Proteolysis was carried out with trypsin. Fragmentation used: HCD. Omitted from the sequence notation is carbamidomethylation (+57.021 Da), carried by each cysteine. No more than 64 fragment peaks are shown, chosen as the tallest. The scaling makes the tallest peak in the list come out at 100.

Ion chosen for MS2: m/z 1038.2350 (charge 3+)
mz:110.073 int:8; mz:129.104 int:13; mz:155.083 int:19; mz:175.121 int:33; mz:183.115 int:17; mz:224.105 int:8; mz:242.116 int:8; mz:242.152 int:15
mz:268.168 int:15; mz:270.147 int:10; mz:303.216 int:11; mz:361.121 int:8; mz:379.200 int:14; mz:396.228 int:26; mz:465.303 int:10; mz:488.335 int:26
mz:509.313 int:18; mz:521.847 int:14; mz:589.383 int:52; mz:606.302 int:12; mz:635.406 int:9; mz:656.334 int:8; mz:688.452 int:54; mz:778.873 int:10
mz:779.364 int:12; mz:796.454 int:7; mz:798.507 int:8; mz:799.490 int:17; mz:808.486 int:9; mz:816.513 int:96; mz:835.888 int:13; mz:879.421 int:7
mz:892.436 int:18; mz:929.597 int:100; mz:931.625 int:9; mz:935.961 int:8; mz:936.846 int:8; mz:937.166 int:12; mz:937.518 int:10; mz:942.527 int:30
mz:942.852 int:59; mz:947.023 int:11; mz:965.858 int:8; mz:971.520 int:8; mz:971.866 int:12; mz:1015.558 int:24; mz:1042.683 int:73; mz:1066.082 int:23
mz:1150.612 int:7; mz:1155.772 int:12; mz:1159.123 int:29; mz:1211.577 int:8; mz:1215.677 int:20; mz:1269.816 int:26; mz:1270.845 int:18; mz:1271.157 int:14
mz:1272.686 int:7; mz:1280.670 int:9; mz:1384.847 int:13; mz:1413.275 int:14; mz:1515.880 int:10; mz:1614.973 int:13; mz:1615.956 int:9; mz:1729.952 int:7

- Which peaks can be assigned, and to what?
  y1 +R = 175.121, y2 +K = 303.216, y4 +GK = 488.335, y5 +T = 589.383, y6 +V = 688.452, y7 +Q = 816.513, y8 +I = 929.597, y8^2 = 465.303, y9 +L = 1042.683, y9^2 = 521.847, y10 +L = 1155.772, y11 +N = 1269.816, y11^2 = 635.406, y12 +D = 1384.847, y13 +M = 1515.880, y16^2 +YDV = 947.023, y17^2 +H = 1015.558, y18^2 +T = 1066.082, y19^2 +W = 1159.123, y20^2 +L = 1215.677, y24^2 = 1413.275, y7-H2O = 798.507, y7-NH3 = 799.490, y19-NH3^2 = 1150.612, b2-H2O = 183.115, b3-H2O = 270.147, internal PG = 155.083, internal SPG-H2O = 224.105, internal SPG = 242.116, internal LQ = 242.152, internal PGL = 268.168, internal MDN = 361.121, internal PGLQ = 396.228, internal PGLQL = 509.313, immonium H = 110.073

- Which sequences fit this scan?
  1. ISSPGLQLWTHYDVMDNLLIQVTGKKR - 99%

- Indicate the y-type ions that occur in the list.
  y1, y2, y4, y5, y6, y7, y8, y9, y10, y11, y12, y13, y16, y17, y18, y19, y20 and y24.

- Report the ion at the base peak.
  Identity of m/z 929.597: y8 - the last 8 residues (IQVTGKKR), charge 1+.

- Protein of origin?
  tRNA wybutosine-synthesizing protein 5 (TYW5, A2RUC4), residues 150 to 176.